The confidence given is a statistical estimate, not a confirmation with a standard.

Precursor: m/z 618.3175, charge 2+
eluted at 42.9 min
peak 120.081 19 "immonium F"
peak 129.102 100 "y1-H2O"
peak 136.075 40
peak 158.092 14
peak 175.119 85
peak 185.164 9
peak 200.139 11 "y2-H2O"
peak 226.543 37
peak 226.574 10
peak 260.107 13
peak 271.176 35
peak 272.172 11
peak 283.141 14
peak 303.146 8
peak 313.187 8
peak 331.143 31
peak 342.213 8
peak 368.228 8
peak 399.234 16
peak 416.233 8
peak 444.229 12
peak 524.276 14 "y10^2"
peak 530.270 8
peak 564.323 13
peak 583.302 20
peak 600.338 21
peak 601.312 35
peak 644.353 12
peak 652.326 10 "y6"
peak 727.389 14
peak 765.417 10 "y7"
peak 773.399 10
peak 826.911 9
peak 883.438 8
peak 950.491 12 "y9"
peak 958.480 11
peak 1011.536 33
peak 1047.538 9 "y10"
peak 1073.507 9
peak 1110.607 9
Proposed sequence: STPGQIAFSEAK
Posterior probability: 0.85
Also possible: none
PTMs: none
Intensity explained: 24%
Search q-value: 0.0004
Organism: Fervidobacterium pennivorans
Residues the ladder does not order: S1-T2, G4-Q5, A7-K12

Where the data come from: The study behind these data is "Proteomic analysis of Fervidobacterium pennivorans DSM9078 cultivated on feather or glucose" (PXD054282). The sample comes from Fervidobacterium pennivorans DSM 9078. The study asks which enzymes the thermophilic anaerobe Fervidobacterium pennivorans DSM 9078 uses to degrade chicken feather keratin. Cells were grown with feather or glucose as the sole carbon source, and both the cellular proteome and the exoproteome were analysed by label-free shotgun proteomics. Sample details: strain: DSM 9078; genome: CP003260. For digestion, trypsin was used. Acquisition was done on Orbitrap Exploris 480.